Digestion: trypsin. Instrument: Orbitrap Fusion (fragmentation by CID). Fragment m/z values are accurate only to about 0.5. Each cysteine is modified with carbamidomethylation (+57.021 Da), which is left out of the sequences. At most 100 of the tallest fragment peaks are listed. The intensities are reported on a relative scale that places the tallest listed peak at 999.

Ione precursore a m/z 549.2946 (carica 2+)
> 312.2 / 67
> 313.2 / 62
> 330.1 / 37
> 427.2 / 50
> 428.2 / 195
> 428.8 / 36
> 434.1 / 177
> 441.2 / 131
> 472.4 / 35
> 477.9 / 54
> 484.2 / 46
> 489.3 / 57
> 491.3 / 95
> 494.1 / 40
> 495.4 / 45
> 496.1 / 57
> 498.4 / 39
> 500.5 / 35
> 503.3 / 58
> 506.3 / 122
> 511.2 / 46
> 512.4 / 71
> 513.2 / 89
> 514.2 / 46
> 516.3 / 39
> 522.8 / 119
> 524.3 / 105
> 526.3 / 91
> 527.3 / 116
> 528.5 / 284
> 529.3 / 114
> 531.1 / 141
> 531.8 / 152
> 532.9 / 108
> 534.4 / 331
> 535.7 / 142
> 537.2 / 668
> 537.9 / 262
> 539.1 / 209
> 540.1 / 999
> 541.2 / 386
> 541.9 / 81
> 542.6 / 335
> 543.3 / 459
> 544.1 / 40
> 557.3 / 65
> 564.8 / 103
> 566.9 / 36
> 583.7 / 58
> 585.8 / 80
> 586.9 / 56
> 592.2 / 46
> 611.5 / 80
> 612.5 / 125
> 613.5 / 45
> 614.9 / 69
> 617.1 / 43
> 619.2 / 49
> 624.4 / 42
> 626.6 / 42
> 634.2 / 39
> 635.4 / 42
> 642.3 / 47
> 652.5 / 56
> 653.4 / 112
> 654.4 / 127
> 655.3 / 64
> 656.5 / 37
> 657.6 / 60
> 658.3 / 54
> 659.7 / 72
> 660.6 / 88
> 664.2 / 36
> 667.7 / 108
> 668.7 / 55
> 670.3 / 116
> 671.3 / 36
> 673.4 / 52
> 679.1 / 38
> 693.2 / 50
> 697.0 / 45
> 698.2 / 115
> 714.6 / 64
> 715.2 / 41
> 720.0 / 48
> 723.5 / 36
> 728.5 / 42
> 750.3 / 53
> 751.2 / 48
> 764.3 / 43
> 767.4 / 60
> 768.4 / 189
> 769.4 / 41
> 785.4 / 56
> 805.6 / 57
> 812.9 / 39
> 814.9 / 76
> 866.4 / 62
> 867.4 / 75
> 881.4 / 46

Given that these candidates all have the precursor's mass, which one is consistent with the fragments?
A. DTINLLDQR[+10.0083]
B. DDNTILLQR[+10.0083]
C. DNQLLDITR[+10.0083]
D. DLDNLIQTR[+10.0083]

A fits best.

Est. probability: 0.99
Peak annotations: y3 (428.2), y4 (541.2), y5 (654.4), y6 (768.4), y7 (881.4), y7 2+ (441.2), b3 (330.1), b5 (557.3), b6 (670.3), b7 (785.4), b3-H2O (312.2), b6-NH3 (653.4), prec-H2O 2+ (540.1), y5 M+1 (655.3), b6 M+1 (671.3), y6 M+1 (769.4)